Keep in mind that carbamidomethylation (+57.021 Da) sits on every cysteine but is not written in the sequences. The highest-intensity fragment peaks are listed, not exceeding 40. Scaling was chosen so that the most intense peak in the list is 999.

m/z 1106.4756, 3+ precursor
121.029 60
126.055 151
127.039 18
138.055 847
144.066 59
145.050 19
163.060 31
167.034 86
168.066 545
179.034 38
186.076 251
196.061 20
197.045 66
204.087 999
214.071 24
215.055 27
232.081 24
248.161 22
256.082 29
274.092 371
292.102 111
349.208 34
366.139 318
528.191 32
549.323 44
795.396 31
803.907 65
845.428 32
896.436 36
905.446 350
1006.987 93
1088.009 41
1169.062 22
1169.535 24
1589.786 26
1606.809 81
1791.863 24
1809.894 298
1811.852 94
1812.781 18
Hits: {"FVEGSHN[Glycan:HexNAc3Hex5NeuAc1]STVSLTTK": "90%"}
Elemental formula: C134H217N23O73; Calculated monoisotopic mass: 3316.3975 Da; Share of listed intensity explained: 84%; Cleavages seen: 3 of 14; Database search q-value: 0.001; Protein's organism: Homo sapiens; Neutral mass: 3316.405 Da; Stretches of unproven order: F1-V10, S11-L12, T14-K15
Annotated peaks: HexNAc = 204.087 | HexNAc fragment = 138.055 | HexNAc-2H2O = 168.066 | NeuAc-H2O = 274.092 | Y1^2 = 905.446 | HexHexNAc = 366.139 | Y1 = 1809.894 | HexNAc-H2O = 186.076 | NeuAc = 292.102 | Y2^2 = 1006.987 | Y0 = 1606.809 | Y0^2 = 803.907 | HexNAc fragment = 144.066 | y5 = 549.323 | Y3^2 = 1088.009 | y3 = 349.208 | Hex2HexNAc = 528.191 | Y4^2 = 1169.062 | y2 = 248.161

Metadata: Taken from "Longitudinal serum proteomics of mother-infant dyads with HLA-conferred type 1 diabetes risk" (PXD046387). Sample from Homo sapiens. enzyme=trypsin. Fragmentation by HCD; spectra measured on Q Exactive HF.